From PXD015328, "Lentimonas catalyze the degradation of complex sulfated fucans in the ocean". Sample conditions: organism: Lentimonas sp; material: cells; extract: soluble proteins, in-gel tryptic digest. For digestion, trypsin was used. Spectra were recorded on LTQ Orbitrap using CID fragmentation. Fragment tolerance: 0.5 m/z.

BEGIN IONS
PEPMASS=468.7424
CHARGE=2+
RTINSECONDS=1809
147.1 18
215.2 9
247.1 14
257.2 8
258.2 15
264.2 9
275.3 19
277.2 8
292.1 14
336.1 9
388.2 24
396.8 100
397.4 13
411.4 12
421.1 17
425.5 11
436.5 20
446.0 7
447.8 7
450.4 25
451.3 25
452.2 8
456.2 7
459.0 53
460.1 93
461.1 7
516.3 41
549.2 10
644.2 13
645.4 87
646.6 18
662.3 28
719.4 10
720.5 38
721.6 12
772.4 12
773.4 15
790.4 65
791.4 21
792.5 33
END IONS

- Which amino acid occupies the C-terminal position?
  Lysine, K.

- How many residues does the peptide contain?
  8 residues in total.

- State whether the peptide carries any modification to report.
  None.

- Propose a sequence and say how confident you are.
  1) SGFEQLQK - confident

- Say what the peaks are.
  - 147.1: y1 +K
- 275.3: y2 +Q
- 388.2: y3 +L
- 516.3: y4 +Q
- 645.4: y5 +E
- 792.5: y6 +F
- 396.8: y6²⁺
- 425.5: y7²⁺ +G
- 292.1: b3 +SGF
- 421.1: b4 +E
- 549.2: b5 +Q
- 662.3: b6 +L
- 790.4: b7 +Q
- 257.2: y2-H2O
- 644.2: b6-H2O
- 772.4: b7-H2O
- 773.4: b7-NH3
- 264.2: a3
- 460.1: precursor-H2O²⁺
- 646.6: y5 M+1
- 791.4: b7 M+1

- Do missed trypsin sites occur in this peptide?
  It has none.

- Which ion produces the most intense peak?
  The peak at m/z 396.8 is the ion y6²⁺, which here means the last 6 residues (FEQLQK), charge 2+.

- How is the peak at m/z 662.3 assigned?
  The m/z 662.3 peak is b6, meaning the first 6 residues (SGFEQL), charge 1+.